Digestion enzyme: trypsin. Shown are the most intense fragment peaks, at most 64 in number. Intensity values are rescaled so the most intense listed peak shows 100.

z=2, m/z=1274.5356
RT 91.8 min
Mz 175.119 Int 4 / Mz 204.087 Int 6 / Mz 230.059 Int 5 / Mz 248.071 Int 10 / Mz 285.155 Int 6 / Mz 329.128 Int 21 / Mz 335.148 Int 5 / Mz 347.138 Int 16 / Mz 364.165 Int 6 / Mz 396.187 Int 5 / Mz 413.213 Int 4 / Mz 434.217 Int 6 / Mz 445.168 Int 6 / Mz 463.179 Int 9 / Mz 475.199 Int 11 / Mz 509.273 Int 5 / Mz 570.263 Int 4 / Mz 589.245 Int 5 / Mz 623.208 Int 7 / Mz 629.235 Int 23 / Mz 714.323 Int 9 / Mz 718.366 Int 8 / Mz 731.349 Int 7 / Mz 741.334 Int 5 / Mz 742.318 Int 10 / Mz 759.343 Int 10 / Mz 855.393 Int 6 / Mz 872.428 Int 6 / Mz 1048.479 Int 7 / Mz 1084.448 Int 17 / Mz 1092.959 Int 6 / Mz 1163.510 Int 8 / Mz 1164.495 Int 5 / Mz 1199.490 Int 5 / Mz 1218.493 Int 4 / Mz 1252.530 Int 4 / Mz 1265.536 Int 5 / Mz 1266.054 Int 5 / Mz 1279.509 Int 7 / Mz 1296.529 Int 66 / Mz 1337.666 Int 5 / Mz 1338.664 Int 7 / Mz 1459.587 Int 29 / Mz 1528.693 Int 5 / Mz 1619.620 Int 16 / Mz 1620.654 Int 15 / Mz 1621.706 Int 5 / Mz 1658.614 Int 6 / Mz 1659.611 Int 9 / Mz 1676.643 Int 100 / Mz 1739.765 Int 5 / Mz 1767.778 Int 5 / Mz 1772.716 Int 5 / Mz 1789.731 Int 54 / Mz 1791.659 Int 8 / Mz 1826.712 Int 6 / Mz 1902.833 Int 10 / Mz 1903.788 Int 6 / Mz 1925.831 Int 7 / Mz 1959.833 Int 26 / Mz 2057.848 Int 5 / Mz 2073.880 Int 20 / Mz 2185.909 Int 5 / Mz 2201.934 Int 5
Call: C[Carbamidomethyl]SVQNGLLGC[Carbamidomethyl]YPDRFGTC[Carbamidomethyl]QGSGD (confidence 0.99)
Error: -0.4 ppm; Matched intensity: 77%; From protein: IgGFc-binding protein (FCGBP, Q9Y6R7); Location: 847-869; Measured neutral mass: 2547.057 Da; Stretches of unproven order: C1-S2, R14-F15, G16-T17, Q19-D23
Explained peaks: {"y5+": 463.18, "y6+": 623.21, "y10+": 1084.45, "y11+": 1199.49, "y12+": 1296.53, "y13+": 1459.59, "y14+": 1619.62, "y15+": 1676.64, "y16+": 1789.73, "y17+": 1902.83, "y18+": 1959.83, "y19+": 2073.88, "y20+": 2201.93, "b2+": 248.07, "b3+": 347.14, "b4+": 475.20, "b5+": 589.25, "b7+": 759.34, "b8+": 872.43, "b11+": 1252.53, "b15+": 1767.78, "y5-H2O+": 445.17, "y12-NH3+": 1279.51, "y15-H2O+": 1658.61, "y15-NH3+": 1659.61, "y16-NH3+": 1772.72, "y20-NH3++": 1092.96, "b2-H2O+": 230.06, "b3-H2O+": 329.13, "b6-NH3+": 629.24, "b7-H2O+": 741.33, "b7-NH3+": 742.32, "b8-NH3+": 855.39, "a7+": 731.35, "precursor-H2O++": 1265.54, "int. NGL": 285.16, "int. QNGL": 413.21}